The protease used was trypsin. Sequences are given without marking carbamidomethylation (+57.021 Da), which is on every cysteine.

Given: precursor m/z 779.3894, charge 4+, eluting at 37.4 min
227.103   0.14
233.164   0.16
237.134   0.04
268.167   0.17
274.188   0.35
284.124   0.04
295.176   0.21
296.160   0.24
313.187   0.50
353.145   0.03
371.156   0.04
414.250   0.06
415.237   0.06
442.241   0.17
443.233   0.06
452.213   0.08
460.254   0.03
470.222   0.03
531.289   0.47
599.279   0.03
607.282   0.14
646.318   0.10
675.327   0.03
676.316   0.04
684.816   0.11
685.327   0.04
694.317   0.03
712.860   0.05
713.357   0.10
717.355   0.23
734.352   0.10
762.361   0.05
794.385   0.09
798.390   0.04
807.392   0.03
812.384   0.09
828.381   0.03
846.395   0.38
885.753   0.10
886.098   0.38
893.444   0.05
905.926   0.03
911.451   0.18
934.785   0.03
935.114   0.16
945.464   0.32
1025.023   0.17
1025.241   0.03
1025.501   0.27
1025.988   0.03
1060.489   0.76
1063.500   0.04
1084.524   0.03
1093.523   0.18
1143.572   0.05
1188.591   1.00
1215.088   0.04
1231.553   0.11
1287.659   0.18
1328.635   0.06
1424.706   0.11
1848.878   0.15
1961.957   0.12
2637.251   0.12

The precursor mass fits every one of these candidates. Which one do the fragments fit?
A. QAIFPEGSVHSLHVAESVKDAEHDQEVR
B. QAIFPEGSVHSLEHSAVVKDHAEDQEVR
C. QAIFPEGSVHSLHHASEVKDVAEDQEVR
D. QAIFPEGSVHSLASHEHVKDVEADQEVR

QAIFPEGSVHSLASHEHVKDVEADQEVR, choice D. Ion matches (b and y): 12 for A, 15 for B, 17 for C and 20 for D.

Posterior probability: 99%
Fragment ions: 227.103 -> int PE | 237.134 -> int VH | 274.188 -> y2+ | 284.124 -> int PEG | 295.176 -> b3-H2O+ | 296.160 -> b3-NH3+ | 313.187 -> b3+ | 371.156 -> int PEGS | 442.241 -> b4-H2O+ | 443.233 -> b4-NH3+ | 460.254 -> b4+ | 470.222 -> int PEGSV | 531.289 -> y4+ | 607.282 -> int PEGSVH | 646.318 -> y5+ | 712.860 -> b14++ | 717.355 -> y6+ | 812.384 -> b8-H2O+ | 828.381 -> y7-H2O+ | 846.395 -> y7+ | 885.753 -> y24+++ | 905.926 -> b17-NH3++ | 911.451 -> b9-H2O+ | 934.785 -> y25+++ | 945.464 -> y8+ | 1025.023 -> y18++ | 1060.489 -> y9+ | 1084.524 -> y19-H2O++ | 1093.523 -> y19++ | 1188.591 -> y10+ | 1215.088 -> y22++ | 1287.659 -> y11+ | 1424.706 -> b14+ | 1848.878 -> y16+ | 1961.957 -> y17+ | 2637.251 -> y24-H2O+